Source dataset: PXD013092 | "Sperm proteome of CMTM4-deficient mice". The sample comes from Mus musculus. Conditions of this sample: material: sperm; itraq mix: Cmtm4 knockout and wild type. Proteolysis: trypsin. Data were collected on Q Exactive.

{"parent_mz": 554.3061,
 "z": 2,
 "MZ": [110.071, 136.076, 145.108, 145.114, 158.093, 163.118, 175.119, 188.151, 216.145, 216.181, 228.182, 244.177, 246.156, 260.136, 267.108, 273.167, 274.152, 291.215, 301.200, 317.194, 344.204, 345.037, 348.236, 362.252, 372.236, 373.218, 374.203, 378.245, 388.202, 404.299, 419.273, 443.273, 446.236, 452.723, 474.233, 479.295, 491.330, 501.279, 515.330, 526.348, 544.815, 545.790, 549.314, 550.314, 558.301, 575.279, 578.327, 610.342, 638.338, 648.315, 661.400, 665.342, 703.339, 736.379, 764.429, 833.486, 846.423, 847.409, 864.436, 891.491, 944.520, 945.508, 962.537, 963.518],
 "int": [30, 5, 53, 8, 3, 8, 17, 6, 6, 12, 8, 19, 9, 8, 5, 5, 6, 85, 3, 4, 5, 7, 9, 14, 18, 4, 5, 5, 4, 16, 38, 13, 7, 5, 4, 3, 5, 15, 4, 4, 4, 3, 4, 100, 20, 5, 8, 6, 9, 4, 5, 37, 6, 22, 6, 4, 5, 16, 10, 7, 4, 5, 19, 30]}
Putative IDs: {"(+144.10)-VQAN(+0.98)MGAK(+144.10)": "99%"}
Modified residues: an iTRAQ 4-plex tag on the N-terminus, deamidation on N4 and an iTRAQ 4-plex tag on K8
Theoretical neutral mass: 1106.5998 Da
Bond coverage: 7 of 7
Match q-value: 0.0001
Protein's organism: Mus musculus
Order taken from the database: none
Fragment assignments: 291.215 -> y1, 362.252 -> y2, 419.273 -> y3, 550.314 -> y4, 665.342 -> y5, 736.379 -> y6, 864.436 -> y7, 244.177 -> b1, 372.236 -> b2, 443.273 -> b3, 558.301 -> b4, 648.315 -> y5-NH3, 847.409 -> y7-NH3, 216.181 -> a1, 545.790 -> precursor-NH3²⁺, 145.108 -> cleaved tag